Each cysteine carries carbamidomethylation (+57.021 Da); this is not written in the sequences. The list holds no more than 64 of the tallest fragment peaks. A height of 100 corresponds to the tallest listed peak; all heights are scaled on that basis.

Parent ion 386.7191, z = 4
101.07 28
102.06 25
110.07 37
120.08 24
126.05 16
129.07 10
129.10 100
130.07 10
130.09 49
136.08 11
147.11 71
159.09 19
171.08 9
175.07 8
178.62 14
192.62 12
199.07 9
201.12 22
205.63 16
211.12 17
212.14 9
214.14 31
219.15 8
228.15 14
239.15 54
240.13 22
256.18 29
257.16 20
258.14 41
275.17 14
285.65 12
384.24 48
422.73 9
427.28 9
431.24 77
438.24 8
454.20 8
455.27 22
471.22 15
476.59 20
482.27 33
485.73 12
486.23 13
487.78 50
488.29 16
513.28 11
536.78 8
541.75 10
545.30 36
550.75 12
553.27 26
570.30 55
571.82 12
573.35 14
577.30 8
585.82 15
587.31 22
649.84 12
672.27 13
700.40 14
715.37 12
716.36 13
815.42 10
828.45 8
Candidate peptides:
* VRQADITRETVQK	0.99
Matched intensity: 65%; Observed mass: 1542.847 Da; Order not fixed by the main ion series: T7-T10
Interpreted peaks: y1 at 147.11 | y2 at 275.17 | y7 2+ at 431.24 | y8 2+ at 487.78 | y9 2+ at 545.30 | y12 3+ at 482.27 | b2 at 256.18 | b3 at 384.24 | b3 2+ at 192.62 | b4 at 455.27 | b5 at 570.30 | b5 2+ at 285.65 | b10 2+ at 585.82 | y1-H2O at 129.10 | y1-NH3 at 130.09 | y2-H2O at 257.16 | y2-NH3 at 258.14 | y7-NH3 2+ at 422.73 | y9-NH3 2+ at 536.78 | y10-H2O 2+ at 571.82 | b2-NH3 at 239.15 | b2-NH3 2+ at 120.08 | b4-NH3 at 438.24 | b5-NH3 at 553.27 | b10-NH3 2+ at 577.30 | a4 at 427.28 | TV internal at 201.12 | Q immonium at 101.07 | E immonium at 102.06

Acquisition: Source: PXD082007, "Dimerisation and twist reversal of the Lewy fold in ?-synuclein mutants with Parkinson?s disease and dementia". Sample organism: Homo sapiens. Sample conditions: material: brain; extract: sarkosyl-insoluble fraction; clinical group: Parkinson's disease; method: label-free LC-MS/MS, Q Exactive Plus. The sample was digested using trypsin. Fragmentation was done with HCD.